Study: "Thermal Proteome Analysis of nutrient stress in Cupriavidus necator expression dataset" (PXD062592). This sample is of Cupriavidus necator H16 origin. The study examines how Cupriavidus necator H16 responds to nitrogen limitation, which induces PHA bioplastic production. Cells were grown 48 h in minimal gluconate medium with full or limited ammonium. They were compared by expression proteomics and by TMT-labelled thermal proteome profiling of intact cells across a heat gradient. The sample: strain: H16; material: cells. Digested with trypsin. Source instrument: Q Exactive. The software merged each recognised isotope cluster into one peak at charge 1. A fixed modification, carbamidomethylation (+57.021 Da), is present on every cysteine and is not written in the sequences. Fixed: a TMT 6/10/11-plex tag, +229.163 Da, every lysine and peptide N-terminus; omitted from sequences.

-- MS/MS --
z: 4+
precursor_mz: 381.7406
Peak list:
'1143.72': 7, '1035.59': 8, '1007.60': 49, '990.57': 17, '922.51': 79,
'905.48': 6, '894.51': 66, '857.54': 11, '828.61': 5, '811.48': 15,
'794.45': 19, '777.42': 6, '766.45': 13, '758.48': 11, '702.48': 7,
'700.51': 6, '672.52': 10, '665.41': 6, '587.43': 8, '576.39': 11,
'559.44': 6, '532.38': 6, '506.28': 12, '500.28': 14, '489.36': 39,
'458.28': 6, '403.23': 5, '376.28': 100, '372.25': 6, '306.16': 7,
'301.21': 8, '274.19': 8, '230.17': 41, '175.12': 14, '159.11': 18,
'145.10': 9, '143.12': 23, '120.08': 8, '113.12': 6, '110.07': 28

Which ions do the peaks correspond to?
m/z 376.28: y1
m/z 489.36: y2
m/z 301.21: b1
m/z 372.25: b2
m/z 665.41: b4
m/z 794.45: b5
m/z 922.51: b6
m/z 1035.59: b7
m/z 777.42: b5-17
m/z 905.48: b6-17
m/z 766.45: a5
m/z 894.51: a6
m/z 1007.60: a7
m/z 110.07: immonium H
m/z 230.17: intact tag

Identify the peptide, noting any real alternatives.
AAHREQLIK
Probability: 99%

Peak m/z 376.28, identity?
Assignment for m/z 376.28: y1, i.e. the last residue (K), charge 1+.

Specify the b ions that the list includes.
b1, b2, b4, b5, b6 and b7.

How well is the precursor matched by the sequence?
Since the calculated m/z is 381.7410, the error works out to -1.1 ppm.

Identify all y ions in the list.
y1 and y2.